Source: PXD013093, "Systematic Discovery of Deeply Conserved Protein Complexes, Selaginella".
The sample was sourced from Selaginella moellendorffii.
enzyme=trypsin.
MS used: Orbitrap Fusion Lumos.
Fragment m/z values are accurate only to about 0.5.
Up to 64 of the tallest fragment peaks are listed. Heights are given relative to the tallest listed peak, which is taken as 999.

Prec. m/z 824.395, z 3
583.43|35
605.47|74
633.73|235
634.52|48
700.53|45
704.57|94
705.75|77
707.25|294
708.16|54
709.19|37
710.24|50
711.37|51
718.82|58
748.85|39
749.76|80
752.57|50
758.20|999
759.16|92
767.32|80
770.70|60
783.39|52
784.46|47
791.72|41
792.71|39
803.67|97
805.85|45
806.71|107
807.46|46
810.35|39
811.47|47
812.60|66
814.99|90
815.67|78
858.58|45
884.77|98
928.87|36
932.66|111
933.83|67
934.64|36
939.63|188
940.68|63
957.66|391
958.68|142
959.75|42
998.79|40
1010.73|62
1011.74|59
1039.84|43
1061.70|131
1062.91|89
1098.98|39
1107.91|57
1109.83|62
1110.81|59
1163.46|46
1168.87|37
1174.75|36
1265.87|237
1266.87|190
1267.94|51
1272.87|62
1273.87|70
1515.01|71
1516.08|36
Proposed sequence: EKPTSDEAVPENLEEVVEEAEK 99%
Calculated mass: 2470.1599 Da
Explained intensity: 44%
Backbone bonds with an ion: 10 of 21
Precursor neutral mass: 2470.163 Da
Order not shown by the fragments: E1-K2, P3-A8, P10-N12, E19-K22
Matched peaks:
ion	m/z
y13++	758.20
b9	957.66
b9-H2O	939.63
b9 isotope	958.68
y9	1061.70
y8	932.66
b16++	884.77
y7	803.67
y6	704.57
y5	605.47
y13	1515.01
y8 isotope	933.83
y20++	1107.91
b8	858.58
b18++	998.79
y13 isotope	1516.08
y10	1174.75